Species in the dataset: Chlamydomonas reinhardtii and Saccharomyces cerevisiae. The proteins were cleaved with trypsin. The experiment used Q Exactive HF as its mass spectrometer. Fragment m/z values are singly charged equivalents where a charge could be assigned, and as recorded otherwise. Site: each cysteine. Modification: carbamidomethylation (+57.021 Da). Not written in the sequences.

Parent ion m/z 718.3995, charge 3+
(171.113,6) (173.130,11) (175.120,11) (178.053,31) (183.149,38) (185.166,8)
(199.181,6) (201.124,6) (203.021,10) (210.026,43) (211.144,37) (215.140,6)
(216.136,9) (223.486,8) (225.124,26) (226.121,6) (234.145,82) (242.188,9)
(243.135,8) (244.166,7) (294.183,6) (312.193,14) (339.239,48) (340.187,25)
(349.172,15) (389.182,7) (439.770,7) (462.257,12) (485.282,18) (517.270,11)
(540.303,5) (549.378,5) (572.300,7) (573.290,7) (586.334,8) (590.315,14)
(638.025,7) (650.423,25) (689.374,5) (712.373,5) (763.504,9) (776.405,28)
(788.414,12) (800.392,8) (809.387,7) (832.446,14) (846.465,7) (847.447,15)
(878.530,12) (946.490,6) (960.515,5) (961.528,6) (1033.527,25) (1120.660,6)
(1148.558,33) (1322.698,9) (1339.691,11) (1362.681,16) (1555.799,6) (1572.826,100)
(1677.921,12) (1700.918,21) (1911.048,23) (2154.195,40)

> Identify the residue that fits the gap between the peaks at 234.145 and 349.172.
Gap 115.027: aspartate (D), residue mass 115.027.

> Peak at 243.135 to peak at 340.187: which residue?
Taking the difference yields 97.052, in agreement with proline (P), residue mass 97.053.

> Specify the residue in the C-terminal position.
Lysine [K].

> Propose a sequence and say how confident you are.
1. (+42.01)-SLPLKPLTIDSNNKQLDSK	0.99

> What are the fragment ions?
mz,ion
234.145,y2
349.172,y3
462.257,y4
590.315,y5
832.446,y7
946.490,y8
1033.527,y9
517.270,y9^2
1148.558,y10
1362.681,y12
1572.826,y14
1700.918,y15
1911.048,y17
243.135,b2
340.187,b3
1120.660,b10
846.465,b15^2
960.515,b17^2
216.136,y2-H2O
572.300,y5-H2O
573.290,y5-NH3
1555.799,y14-NH3
225.124,b2-H2O
215.140,a2
312.193,a3
183.149,int. LP-CO
211.144,int. LP
242.188,int. LK
339.239,int. PLK
540.303,int. PLTID
549.378,int. PLKPL
650.423,int. PLKPLT